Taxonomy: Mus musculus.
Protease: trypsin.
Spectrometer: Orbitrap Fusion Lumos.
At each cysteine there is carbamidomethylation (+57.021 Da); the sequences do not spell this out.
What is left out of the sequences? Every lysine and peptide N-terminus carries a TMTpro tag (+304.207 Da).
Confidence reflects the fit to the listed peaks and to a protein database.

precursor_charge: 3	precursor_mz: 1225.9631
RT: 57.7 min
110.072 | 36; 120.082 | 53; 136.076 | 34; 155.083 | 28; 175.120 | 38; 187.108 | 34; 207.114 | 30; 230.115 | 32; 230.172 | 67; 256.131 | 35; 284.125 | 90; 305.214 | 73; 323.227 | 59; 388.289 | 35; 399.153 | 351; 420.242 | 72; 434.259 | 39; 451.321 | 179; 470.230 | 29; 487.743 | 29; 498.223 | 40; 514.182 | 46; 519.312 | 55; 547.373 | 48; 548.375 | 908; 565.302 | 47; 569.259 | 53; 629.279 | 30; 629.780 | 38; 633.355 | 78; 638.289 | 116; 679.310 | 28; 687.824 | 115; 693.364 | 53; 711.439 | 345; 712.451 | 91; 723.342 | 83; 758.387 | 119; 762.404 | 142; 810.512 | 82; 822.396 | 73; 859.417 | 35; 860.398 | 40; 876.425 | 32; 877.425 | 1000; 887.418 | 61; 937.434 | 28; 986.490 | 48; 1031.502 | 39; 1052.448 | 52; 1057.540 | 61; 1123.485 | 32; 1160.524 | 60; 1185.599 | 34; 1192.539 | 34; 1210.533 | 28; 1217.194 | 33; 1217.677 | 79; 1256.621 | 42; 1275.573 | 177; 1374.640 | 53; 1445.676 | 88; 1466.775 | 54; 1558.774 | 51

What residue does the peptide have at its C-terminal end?
That is lysine (K).

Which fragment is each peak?
  120.082 F immonium
  136.076 Y immonium
  155.083 int(PG)
  187.108 int(SV)
  230.115 int(TQ)
  284.125 int(PGE)
  305.214 intact tag
  399.153 int(EDPG)
  420.242 b1
  451.321 y1
  498.223 int(PGEDV)
  519.312 b2
  548.375 y2
  569.259 int(PGEDVA)
  633.355 b3
  711.439 y3
  762.404 b4
  810.512 y4
  859.417 b5-H2O
  860.398 b5-NH3
  877.425 b5
  1031.502 b7
  1275.573 b9
  1374.640 b10
  1445.676 b11
  1558.774 b12

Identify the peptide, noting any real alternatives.
DVNEDPGEDVALLSVSFEDTEATQVYPK - 0.99

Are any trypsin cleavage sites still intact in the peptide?
Count: 0.

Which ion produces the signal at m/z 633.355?
At m/z 633.355 the ion is b3, which denotes the first 3 residues (DVN), charge 1+.

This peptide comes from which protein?
BRISC and BRCA1-A complex member 2 (Babam2, Q8K3W0), residues 191 to 218.

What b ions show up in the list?
b1, b2, b3, b4, b5, b7, b9, b10, b11 and b12.